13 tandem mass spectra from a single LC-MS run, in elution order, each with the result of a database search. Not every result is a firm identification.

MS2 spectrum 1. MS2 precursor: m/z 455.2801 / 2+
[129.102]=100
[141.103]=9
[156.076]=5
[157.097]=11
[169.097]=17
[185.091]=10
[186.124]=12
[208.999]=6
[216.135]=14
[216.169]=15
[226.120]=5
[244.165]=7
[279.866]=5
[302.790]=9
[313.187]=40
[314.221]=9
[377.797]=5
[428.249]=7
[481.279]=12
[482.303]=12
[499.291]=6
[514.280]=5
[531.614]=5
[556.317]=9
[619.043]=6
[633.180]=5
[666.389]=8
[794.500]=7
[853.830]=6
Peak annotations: 129.102 is y1-H2O; 244.165 is y2; 314.221 is a3; 666.389 is b6
Top hit: KVNPNIPK
How sure: less likely, 30%
Observed mass: 908.546 Da

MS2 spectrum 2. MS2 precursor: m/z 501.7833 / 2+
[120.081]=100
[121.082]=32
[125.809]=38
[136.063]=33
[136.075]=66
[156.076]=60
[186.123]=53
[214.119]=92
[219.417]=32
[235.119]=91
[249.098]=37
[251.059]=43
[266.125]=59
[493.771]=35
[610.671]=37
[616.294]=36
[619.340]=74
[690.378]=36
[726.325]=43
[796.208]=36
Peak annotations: 186.123 is a2; 214.119 is b2; 619.340 is y6; 690.378 is y7
Top hit: VNVATAQATK
How sure: more likely than not, 80%
Observed mass: 1001.552 Da

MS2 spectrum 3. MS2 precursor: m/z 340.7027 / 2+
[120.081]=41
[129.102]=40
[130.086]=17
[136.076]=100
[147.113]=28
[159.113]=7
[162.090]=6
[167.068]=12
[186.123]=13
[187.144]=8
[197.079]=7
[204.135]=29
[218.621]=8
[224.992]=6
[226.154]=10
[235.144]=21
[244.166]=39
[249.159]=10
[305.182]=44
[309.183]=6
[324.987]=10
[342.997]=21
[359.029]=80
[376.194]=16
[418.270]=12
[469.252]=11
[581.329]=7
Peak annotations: -
Top hit: none found
Observed mass: 679.391 Da

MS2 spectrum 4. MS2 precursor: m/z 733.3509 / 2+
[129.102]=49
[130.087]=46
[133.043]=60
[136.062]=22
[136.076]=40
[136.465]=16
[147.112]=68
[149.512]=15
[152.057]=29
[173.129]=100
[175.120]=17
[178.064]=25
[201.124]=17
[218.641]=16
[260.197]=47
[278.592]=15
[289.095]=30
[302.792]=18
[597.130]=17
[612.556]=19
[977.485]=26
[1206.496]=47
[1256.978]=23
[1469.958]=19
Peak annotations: -
Top hit: none found
Observed mass: 1464.687 Da

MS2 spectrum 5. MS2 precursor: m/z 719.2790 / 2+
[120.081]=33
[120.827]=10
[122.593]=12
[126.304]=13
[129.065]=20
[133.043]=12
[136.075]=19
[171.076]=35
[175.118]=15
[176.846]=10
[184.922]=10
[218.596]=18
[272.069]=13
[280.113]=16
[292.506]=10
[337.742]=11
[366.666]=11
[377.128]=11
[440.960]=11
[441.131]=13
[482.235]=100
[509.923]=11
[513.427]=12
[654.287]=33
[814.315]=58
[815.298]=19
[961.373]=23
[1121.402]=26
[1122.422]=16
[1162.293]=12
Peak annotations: -
Top hit: unassigned
Observed mass: 1436.543 Da

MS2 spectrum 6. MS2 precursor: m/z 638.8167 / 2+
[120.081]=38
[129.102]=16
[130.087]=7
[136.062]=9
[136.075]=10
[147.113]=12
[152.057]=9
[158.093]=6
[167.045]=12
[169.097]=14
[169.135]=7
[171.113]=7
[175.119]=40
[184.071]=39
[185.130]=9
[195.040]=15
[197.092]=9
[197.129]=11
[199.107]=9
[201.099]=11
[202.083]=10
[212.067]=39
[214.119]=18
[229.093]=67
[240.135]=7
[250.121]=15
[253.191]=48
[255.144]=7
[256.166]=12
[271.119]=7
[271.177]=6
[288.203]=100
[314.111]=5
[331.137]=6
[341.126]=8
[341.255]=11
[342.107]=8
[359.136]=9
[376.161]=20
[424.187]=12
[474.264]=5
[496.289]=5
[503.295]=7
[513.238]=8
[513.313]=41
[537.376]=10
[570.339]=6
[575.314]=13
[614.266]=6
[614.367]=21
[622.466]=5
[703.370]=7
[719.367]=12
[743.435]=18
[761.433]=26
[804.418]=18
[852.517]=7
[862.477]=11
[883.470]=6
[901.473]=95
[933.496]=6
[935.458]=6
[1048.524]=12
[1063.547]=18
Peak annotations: -
Top hit: none found
Observed mass: 1275.619 Da

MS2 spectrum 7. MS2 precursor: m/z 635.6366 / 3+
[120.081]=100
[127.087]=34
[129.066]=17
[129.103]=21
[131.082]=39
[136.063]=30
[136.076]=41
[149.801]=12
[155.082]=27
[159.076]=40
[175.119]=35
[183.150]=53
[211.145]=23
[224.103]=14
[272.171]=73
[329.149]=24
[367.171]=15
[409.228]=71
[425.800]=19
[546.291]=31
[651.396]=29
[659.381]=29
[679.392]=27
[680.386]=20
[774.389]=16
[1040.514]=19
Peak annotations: -
Top hit: none found
Observed mass: 1903.888 Da

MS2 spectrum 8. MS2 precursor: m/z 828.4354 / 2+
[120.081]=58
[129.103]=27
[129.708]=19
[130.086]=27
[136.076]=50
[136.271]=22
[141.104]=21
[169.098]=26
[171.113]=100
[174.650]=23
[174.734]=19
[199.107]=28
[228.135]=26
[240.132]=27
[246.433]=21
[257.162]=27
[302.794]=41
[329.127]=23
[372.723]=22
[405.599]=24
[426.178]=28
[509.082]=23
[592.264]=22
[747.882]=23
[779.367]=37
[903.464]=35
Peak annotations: -
Top hit: unidentified
Observed mass: 1654.856 Da

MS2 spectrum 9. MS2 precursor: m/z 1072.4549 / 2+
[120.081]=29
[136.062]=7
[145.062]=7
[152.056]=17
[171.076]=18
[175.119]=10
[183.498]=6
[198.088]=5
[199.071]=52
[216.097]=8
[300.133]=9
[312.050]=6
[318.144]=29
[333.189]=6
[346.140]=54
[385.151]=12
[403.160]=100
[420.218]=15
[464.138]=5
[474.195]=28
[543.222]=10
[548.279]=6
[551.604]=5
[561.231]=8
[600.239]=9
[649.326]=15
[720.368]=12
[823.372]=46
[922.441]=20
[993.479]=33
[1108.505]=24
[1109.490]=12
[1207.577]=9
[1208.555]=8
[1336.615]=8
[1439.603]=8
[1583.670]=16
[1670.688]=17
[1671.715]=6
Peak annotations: -
Top hit: unassigned
Observed mass: 2142.895 Da

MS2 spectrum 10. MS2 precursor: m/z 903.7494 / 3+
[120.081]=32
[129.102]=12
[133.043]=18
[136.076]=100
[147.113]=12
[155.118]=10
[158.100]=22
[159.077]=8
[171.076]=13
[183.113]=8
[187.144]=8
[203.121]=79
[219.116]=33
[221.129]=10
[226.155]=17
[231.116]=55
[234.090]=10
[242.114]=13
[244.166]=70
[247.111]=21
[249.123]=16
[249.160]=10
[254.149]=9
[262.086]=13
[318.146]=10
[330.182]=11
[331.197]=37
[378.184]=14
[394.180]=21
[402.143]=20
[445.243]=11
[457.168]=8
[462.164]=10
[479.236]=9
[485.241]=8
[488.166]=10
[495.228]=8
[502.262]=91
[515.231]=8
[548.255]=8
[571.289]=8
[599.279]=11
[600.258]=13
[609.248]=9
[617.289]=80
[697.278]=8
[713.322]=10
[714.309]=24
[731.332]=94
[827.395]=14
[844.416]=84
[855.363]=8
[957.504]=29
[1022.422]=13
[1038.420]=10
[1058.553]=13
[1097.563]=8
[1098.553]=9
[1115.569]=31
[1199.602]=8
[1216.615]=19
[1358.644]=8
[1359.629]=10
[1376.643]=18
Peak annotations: -
Top hit: unassigned
Observed mass: 2708.226 Da

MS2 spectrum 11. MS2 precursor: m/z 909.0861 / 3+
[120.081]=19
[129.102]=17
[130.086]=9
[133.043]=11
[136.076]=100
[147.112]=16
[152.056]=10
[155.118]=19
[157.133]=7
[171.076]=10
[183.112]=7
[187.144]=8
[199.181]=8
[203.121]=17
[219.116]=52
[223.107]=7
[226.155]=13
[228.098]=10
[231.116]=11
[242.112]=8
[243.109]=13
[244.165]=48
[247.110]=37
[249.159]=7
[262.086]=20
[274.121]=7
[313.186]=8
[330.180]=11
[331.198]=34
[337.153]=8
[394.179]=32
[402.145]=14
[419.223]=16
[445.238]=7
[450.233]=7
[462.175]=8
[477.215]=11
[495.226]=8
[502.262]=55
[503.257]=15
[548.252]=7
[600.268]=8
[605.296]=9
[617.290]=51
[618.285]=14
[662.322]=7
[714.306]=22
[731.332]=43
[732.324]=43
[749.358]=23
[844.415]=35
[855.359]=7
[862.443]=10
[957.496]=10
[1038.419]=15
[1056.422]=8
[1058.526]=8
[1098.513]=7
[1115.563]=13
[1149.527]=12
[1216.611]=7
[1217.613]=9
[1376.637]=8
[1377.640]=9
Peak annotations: -
Top hit: unknown
Observed mass: 2724.236 Da

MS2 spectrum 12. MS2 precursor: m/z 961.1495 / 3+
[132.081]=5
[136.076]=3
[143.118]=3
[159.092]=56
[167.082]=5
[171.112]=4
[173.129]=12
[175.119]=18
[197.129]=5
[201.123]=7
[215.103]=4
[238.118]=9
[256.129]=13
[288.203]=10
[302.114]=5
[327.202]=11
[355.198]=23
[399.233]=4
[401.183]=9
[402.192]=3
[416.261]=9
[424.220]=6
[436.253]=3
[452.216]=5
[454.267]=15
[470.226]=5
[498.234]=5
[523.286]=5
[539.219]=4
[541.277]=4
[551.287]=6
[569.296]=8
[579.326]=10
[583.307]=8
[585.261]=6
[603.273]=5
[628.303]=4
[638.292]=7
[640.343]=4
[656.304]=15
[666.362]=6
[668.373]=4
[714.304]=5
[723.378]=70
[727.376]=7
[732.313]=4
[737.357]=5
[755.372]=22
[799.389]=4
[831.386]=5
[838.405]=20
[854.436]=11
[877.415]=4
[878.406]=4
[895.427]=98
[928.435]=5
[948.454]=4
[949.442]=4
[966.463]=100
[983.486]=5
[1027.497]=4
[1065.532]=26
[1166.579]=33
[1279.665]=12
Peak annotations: -
Top hit: none found
Observed mass: 2880.427 Da

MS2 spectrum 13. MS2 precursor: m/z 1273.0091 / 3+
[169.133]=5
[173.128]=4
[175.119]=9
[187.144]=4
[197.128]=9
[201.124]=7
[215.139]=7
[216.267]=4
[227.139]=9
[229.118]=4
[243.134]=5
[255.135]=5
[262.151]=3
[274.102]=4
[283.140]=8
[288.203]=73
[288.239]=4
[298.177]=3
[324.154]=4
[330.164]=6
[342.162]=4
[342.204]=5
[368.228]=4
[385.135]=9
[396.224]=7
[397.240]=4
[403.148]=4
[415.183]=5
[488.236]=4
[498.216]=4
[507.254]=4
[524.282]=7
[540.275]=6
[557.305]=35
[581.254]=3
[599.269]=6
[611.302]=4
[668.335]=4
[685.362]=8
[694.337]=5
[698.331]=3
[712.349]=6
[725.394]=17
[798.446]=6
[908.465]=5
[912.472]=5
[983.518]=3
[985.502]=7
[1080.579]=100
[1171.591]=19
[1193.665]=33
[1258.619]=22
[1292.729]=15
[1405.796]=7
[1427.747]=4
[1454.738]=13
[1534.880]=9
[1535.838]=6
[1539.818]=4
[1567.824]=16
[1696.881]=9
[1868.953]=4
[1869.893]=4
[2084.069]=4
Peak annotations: -
Top hit: unassigned
Observed mass: 3816.005 Da

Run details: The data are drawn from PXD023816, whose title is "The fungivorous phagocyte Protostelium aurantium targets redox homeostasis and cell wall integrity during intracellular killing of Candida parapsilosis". Species in the dataset: Lodderomyces parapsilosis and Planoprotostelium fungivorum. Conditions of this sample: material: amoeba trophozoite cytoplasmic granules; medium: 2 mM phosphate buffer with Candida parapsilosis as food; extract: 2% acetic acid extract of membrane pellet, 10 kDa concentrated. The peptides result from digestion with trypsin. Run on Q Exactive HF.